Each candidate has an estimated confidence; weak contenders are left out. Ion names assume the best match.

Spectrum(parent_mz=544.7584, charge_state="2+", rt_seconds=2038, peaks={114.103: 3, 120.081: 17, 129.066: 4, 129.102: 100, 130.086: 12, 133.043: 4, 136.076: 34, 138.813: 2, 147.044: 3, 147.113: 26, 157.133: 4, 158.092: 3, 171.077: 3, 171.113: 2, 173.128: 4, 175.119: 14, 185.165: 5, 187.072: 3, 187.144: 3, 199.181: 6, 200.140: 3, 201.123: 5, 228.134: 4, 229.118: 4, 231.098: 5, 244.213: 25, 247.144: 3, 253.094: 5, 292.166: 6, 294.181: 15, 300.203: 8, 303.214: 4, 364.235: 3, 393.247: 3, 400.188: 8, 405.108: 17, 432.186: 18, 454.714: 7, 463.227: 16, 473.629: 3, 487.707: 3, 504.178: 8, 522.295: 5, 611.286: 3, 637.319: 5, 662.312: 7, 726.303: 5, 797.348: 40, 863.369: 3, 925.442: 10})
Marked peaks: {"147.11": "y1", "294.18": "y2", "393.25": "y3", "522.30": "y4", "637.32": "y5", "797.35": "y6", "925.44": "y7", "463.23": "y7^2", "292.17": "b2", "129.10": "y1-18", "130.09": "y1-17", "454.71": "y7-17^2", "405.11": "internal-C[Carbamidomethyl]DE", "504.18": "internal-C[Carbamidomethyl]DEV", "120.08": "imm. F", "133.04": "imm. C(cam)", "136.08": "imm. Y"}
Best candidate: YKC[Carbamidomethyl]DEVFK 99%
Chemical formula: C49H73N11O15S
Precursor mass error: +1.3 ppm
Source protein: Serine-threonine-isoleucine rich protein (EHI_098510, C4LXD1)

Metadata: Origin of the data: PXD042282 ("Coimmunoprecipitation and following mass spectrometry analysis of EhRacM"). Species of origin: Entamoeba histolytica HM-1:IMSS. Sample conditions: strain: HM-1:IMSS; material: trophozoites; genotype: HA-EhRacM overexpression; treatment: DSP crosslinking; medium: BIS medium; extract: anti-HA co-immunoprecipitation eluate. Protein digestion was performed with trypsin. The measurements were made on Orbitrap Fusion Lumos.